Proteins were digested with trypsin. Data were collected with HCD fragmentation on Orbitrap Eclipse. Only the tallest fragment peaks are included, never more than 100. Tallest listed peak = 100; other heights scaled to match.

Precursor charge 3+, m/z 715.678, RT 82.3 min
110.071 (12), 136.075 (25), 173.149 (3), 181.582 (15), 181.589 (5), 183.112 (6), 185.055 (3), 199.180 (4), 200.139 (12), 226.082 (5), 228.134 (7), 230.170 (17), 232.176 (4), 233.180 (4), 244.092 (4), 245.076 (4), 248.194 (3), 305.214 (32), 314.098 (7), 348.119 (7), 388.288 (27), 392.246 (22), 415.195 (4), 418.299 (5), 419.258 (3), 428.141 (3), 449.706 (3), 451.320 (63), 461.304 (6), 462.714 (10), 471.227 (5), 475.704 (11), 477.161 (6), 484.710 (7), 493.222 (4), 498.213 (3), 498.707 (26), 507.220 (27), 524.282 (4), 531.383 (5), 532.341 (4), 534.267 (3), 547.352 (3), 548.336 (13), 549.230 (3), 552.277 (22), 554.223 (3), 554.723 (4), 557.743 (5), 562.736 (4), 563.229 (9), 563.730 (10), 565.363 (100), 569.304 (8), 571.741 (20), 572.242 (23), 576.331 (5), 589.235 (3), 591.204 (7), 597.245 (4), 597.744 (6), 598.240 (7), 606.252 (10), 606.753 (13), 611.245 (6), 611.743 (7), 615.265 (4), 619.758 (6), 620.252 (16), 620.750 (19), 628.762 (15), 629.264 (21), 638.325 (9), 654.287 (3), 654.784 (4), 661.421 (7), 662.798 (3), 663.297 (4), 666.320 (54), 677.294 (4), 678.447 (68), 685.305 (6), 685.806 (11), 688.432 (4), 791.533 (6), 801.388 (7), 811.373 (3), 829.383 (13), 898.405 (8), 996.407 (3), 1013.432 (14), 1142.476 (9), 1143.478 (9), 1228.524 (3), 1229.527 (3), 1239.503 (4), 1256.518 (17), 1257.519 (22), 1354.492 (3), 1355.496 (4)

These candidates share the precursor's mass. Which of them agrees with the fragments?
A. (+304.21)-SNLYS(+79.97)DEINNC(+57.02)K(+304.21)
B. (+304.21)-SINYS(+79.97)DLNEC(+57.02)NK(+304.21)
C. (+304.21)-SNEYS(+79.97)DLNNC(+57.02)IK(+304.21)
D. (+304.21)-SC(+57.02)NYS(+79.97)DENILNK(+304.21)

It's D: (+304.21)-SC(+57.02)NYS(+79.97)DENILNK(+304.21).

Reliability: high
Marked peaks:
451.320,y1
565.363,y2
678.447,y3
791.533,y4
392.246,b1
552.277,b2
666.320,b3
829.383,b4
1354.492,b8
547.352,y2-H2O
548.336,y2-NH3
661.421,y3-NH3
534.267,b2-H2O
811.373,b4-H2O
898.405,b5-H3PO4
1013.432,b6-H3PO4
1142.476,b7-H3PO4
1256.518,b8-H3PO4
524.282,a2
638.325,a3
801.388,a4
200.139,int NI-CO
226.082,int EN-H2O
228.134,int NI
244.092,int EN
245.076,int DE
136.075,immonium Y
305.214,intact tag
1143.478,b7-H3PO4 iso1
1257.519,b8-H3PO4 iso1
1355.496,b8 iso1